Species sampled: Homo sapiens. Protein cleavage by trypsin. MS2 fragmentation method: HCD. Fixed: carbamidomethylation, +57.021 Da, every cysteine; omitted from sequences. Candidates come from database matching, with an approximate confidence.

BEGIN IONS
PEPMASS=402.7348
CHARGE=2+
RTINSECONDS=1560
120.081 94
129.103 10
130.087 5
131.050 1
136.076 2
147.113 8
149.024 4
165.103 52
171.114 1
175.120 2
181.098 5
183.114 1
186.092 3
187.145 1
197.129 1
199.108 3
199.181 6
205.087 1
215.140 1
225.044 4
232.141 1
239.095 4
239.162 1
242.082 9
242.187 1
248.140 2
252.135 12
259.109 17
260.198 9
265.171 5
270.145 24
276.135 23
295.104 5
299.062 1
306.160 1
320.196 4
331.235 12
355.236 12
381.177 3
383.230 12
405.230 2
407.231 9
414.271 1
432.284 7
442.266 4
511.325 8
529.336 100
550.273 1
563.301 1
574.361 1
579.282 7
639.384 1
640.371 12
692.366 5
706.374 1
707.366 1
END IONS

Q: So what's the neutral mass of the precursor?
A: 803.455 Da, where the mass equals 2 times (m/z − 1.00728).

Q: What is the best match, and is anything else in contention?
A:
  FQPTALK (prob. 99%)

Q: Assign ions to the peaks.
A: Imm-F at 120.081, y1-H2O at 129.103, y1-NH3 at 130.087, y1 at 147.113, int. PT-CO at 171.114, int. PT-H2O at 181.098, int. PT at 199.108, y2-H2O at 242.187, a2 at 248.140, int. PTA-H2O at 252.135, b2-NH3 at 259.109, y2 at 260.198, y5^2 at 265.171, int. PTA at 270.145, b2 at 276.135, y6-H2O^2 at 320.196, y3 at 331.235, int. PTAL at 383.230, y4-H2O at 414.271, y4 at 432.284, y5-H2O at 511.325, y5 at 529.336, y6-H2O at 639.384, y6-NH3 at 640.371

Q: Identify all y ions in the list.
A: y1, y2, y3, y4 and y5.

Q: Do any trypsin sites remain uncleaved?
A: None were missed.

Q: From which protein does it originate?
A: Dapper homolog 2 (DACT2, Q5SW24), residues 763 to 769.